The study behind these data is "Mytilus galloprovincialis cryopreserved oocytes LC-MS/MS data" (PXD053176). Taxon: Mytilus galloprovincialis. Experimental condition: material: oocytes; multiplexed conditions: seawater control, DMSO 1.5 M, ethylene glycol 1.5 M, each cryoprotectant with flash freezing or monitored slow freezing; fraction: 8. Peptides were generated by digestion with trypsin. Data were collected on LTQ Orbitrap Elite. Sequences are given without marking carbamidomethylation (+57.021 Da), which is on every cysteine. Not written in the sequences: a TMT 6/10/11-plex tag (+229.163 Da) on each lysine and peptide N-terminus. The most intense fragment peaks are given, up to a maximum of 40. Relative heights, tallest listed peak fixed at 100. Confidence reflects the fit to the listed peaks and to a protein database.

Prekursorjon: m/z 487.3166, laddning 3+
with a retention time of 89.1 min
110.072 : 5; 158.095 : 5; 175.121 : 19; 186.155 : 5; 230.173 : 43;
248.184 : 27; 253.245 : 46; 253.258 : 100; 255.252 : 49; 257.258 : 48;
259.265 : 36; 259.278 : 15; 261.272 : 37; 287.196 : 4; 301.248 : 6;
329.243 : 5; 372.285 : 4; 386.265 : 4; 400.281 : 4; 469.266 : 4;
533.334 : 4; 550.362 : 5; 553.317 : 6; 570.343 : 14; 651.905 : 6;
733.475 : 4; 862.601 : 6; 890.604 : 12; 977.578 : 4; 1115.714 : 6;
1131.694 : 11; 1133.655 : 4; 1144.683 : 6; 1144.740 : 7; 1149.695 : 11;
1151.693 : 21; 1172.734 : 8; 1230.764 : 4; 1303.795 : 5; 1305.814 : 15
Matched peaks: 175.121 = y_1 +R, 570.343 = y_6, 1131.694 = y_9 +GFK, 329.243 = b_1 +V, 386.265 = b_2 +G, 533.334 = b_3 +F, 890.604 = b_4 +K, 1115.714 = b_7 +PAG, 1172.734 = b_8 +G, 158.095 = y_1-NH3, 553.317 = y_6-NH3, 301.248 = a_1, 862.601 = a_4, 1144.740 = a_8, 230.173 = whole tag
Matches:
1. VGFKPAGGIR, probability 90%
Elemental formula: C62[13C]8H116N16[15N]2O15
Monoisotopic mass: 1458.9077 Da
Precursor mass error: +13.9 ppm
Intensity explained: 25%
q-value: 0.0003
Taxon: Mytilus galloprovincialis
Order not fixed by the main ion series: P5-G7